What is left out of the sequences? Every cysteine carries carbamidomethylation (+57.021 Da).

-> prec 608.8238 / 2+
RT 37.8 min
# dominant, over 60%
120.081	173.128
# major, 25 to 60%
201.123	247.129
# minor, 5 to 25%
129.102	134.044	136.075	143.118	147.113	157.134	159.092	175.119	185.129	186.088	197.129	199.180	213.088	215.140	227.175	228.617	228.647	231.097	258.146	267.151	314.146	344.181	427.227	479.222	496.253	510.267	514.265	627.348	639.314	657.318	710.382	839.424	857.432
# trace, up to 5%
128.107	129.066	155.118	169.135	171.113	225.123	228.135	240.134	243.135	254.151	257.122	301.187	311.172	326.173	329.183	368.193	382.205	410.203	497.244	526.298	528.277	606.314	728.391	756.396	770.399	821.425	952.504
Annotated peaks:
  134.04 y1
  247.13 y2
  201.12 b2
  258.15 b3
  329.18 b4
  514.27 b6
  627.35 b7
  728.39 b8
  857.43 b9
  240.13 b3-H2O
  311.17 b4-H2O
  368.19 b5-H2O
  496.25 b6-H2O
  497.24 b6-NH3
  710.38 b8-H2O
  839.42 b9-H2O
  952.50 b10-H2O
  173.13 a2
  301.19 a4
  129.07 internal GA
  186.09 internal GQ
  197.13 internal IT-H2O
  199.18 internal LL-CO
  213.09 internal TE-H2O
  215.14 internal IT
  225.12 internal EL-H2O
  227.18 internal LL
  228.14 internal VGA
  231.10 internal TE
  243.14 internal EL
  314.15 internal GAGQ
  326.17 internal ITE-H2O
  344.18 internal ITE
Peptide matches: {"TVGAGQITELLD": 0.50, "TVGAGQITEIID": 0.50}
The I/L forms fit the peaks equally well.
Precursor neutral mass: 1215.633 Da

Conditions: Digestion protease: trypsin. The peptide ions were fragmented by HCD; the mass spectrometer was Q Exactive HF.